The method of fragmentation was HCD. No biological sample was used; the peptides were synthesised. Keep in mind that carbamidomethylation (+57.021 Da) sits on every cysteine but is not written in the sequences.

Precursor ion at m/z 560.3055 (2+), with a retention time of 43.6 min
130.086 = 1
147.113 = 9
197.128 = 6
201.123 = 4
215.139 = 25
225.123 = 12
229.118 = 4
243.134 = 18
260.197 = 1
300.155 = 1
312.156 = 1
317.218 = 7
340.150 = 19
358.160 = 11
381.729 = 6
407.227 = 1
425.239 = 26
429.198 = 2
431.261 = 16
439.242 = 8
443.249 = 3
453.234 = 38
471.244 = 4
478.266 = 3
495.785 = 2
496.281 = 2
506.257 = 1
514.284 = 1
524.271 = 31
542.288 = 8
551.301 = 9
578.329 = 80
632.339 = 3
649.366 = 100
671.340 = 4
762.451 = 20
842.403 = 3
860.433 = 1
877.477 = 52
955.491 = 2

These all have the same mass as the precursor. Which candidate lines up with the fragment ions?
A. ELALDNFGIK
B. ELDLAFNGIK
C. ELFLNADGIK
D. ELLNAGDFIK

Option B: ELDLAFNGIK. Per candidate, the matched b and y ions number 9 for A, 14 for B, 7 for C and 6 for D.

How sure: 99%
Assignments: y6 649.366, y5 578.329, y8 877.477, b4-H2O 453.234, b5-H2O 524.271, a2 215.139, y7 762.451, b3-H2O 340.150, b2 243.134, y4 431.261, b2-H2O 225.123, b3 358.160, y1 147.113, p-H2O^2 551.301, y8^2 439.242, y3 317.218, y7^2 381.729, b4 471.244, internal LD 229.118, b6-H2O 671.340, internal LD-CO 201.123, b8-H2O 842.403, a4 443.249, y6-NH3 632.339, y9^2 495.785, b9-H2O 955.491, internal DLA 300.155, y2 260.197, y1-NH3 130.086